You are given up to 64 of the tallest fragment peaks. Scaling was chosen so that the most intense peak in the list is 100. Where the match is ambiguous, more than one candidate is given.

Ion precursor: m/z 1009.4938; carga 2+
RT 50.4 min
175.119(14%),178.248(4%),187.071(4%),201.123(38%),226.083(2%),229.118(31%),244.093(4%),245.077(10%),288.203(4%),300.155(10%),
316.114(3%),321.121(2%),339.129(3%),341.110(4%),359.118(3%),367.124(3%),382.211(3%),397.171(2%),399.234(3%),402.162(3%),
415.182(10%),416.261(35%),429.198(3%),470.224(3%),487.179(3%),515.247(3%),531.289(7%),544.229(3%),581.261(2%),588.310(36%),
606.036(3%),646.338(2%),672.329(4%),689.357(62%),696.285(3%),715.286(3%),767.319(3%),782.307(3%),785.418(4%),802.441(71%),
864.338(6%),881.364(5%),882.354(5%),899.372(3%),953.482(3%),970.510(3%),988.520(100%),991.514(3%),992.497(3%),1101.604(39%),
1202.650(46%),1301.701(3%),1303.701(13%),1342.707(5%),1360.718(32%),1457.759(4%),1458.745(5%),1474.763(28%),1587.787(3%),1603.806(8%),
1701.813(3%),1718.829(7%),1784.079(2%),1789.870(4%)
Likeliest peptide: DLADENGTTLWLTGDQIR, probability 99%
Chemical formula: C86H136N24O32 | Bond coverage: 16 of 17 | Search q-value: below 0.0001 | Protein: Aspartate-semialdehyde dehydrogenase (asd, A0AAD1BHK0) | Protein's organism: Prevotella intermedia | Observed mass: 2016.973 Da
Peak annotations:
175.119(14%) (y1),178.248(4%) (n/a),187.071(4%) (internal AD),201.123(38%) (a2),226.083(2%) (internal EN-18),229.118(31%) (b2),244.093(4%) (internal EN),245.077(10%) (internal DE),288.203(4%) (y2),300.155(10%) (b3),
316.114(3%) (internal ADE),321.121(2%) (n/a),339.129(3%) (n/a),341.110(4%) (internal DEN-18),359.118(3%) (internal DEN),367.124(3%) (n/a),382.211(3%) (n/a),397.171(2%) (b4-18),399.234(3%) (y3-17),402.162(3%) (internal ENGT),
415.182(10%) (b4),416.261(35%) (y3),429.198(3%) (internal LADE),470.224(3%) (n/a),487.179(3%) (n/a),515.247(3%) (n/a),531.289(7%) (y4),544.229(3%) (b5),581.261(2%) (n/a),588.310(36%) (y5),
606.036(3%) (n/a),646.338(2%) (n/a),672.329(4%) (y6-17),689.357(62%) (y6),696.285(3%) (n/a),715.286(3%) (b7),767.319(3%) (n/a),782.307(3%) (n/a),785.418(4%) (y7-17),802.441(71%) (y7),
864.338(6%) (n/a),881.364(5%) (n/a),882.354(5%) (n/a),899.372(3%) (b9-18),953.482(3%) (n/a),970.510(3%) (y8-18),988.520(100%) (y8),991.514(3%) (n/a),992.497(3%) (n/a),1101.604(39%) (y9),
1202.650(46%) (y10),1301.701(3%) (n/a),1303.701(13%) (y11),1342.707(5%) (y12-18),1360.718(32%) (y12),1457.759(4%) (n/a),1458.745(5%) (n/a),1474.763(28%) (y13),1587.787(3%) (n/a),1603.806(8%) (y14),
1701.813(3%) (y15-17),1718.829(7%) (y15),1784.079(2%) (n/a),1789.870(4%) (y16)

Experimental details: Species sampled: Prevotella intermedia ATCC 25611 = DSM 20706. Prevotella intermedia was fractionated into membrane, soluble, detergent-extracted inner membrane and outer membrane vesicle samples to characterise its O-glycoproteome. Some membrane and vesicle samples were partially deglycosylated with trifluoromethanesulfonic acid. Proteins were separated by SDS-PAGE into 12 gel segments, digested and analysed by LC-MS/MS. Experimental condition: strain: ATCC 25611. The protease here was trypsin. Acquisition was done on Orbitrap Fusion Lumos.